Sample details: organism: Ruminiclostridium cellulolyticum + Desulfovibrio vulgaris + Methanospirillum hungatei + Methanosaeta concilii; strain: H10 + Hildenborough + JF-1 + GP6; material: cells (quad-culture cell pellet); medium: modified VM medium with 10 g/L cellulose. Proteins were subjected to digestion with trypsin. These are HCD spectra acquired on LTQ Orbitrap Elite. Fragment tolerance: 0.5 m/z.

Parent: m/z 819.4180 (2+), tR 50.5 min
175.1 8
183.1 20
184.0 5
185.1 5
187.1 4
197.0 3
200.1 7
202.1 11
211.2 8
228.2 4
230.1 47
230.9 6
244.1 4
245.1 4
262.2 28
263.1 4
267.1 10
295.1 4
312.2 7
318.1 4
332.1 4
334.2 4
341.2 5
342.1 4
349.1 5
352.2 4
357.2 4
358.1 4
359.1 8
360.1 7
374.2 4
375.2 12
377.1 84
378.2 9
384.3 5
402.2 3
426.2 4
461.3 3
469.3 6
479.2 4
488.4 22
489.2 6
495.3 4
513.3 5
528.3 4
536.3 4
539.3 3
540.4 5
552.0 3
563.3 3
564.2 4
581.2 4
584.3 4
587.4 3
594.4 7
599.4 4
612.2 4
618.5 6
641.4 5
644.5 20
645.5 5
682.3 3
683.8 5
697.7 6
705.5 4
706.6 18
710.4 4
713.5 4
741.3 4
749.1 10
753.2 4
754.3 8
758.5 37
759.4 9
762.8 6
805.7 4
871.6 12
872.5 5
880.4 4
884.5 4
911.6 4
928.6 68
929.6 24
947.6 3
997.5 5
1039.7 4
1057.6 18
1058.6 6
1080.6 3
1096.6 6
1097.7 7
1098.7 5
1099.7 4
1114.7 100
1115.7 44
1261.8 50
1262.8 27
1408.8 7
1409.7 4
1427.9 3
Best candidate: NDFFGEGLNGVLISR - 0.99
Elemental formula: C73H112N20O23; Monoisotopic mass: 1636.8209 Da; Precursor error: +0.3 ppm; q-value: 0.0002; Source protein: Glycogen synthase (glgA, B8I190); Position in protein: 227-241; Measured neutral mass: 1636.821 Da
Peaks accounted for: y1 at 175.1 | y2 at 262.2 | y3 at 375.2 | y4 at 488.4 | y5 at 587.4 | y6 at 644.5 | y7 at 758.5 | y8 at 871.6 | y9 at 928.6 | y10 at 1057.6 | y11 at 1114.7 | y12 at 1261.8 | y13 at 1408.8 | b2 at 230.1 | b3 at 377.1 | b6 at 710.4 | b8 at 880.4 | y9-17 at 911.6 | y10-18 at 1039.7 | y11-18 at 1096.6 | y11-17 at 1097.7 | b3-18 at 359.1 | b5-18 at 563.3 | b5-17 at 564.2 | a2 at 202.1 | a3 at 349.1 | a6 at 682.3 | b3 13C at 378.2 | y4 13C at 489.2 | y6 13C at 645.5 | y7 13C at 759.4 | y8 13C at 872.5 | y9 13C at 929.6 | y10 13C at 1058.6 | y11-17 13C at 1098.7 | y11 13C at 1115.7 | y12 13C at 1262.8 | y13 13C at 1409.7